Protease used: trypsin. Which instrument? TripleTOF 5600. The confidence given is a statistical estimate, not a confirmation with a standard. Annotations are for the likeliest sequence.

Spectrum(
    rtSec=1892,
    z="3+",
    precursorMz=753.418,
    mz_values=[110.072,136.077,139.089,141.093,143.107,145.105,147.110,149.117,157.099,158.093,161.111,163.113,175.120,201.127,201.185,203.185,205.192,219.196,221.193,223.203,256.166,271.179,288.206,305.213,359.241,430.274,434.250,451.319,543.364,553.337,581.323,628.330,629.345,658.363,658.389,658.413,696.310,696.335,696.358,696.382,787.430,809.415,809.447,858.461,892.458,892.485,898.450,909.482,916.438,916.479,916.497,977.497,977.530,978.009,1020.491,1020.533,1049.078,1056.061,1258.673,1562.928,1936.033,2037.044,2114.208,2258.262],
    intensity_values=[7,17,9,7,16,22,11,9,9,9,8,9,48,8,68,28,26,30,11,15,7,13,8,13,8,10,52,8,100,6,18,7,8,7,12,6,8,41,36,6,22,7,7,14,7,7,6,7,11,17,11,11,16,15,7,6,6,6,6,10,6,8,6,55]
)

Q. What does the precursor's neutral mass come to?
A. Applying (m/z − 1.00728) × 3 yields 2257.232 Da.

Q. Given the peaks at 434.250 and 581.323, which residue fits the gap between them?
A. The peaks are 147.073 apart, matching phenylalanine (F) with residue mass 147.068.

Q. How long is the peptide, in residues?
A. It contains 14 residues.

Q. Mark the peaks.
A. 175.120 [y1]; 288.206 [y2]; 359.241 [y3]; 430.274 [y4]; 543.364 [y5]; 658.389 [y6]; 787.430 [y7]; 916.479 [y8]; 1562.928 [y11]; 434.250 [b1]; 581.323 [b2]; 696.358 [b3]; 809.447 [b4]; 858.461 [b9²⁺]; 158.093 [y1-NH3]; 271.179 [y2-NH3]; 898.450 [y8-H2O]; 892.485 [b5-H2O]; 977.530 [b12-NH3²⁺]; 553.337 [a2]; 2258.262 [precursor]; 256.166 [int LAA]; 305.213 [whole tag]

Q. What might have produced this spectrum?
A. (itraq8)-EFDLTK(itraq8)EEDLAALR - 0.99

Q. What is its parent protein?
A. Dynamin-like GTPase OPA1, mitochondrial (OPA1, A0ABI7ZJL2), residues 402 to 415.

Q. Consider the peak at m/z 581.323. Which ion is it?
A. m/z 581.323 is b2: the first 2 residues (EF), charge 1+.

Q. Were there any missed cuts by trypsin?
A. No cut occurred after K6, so the count is 1.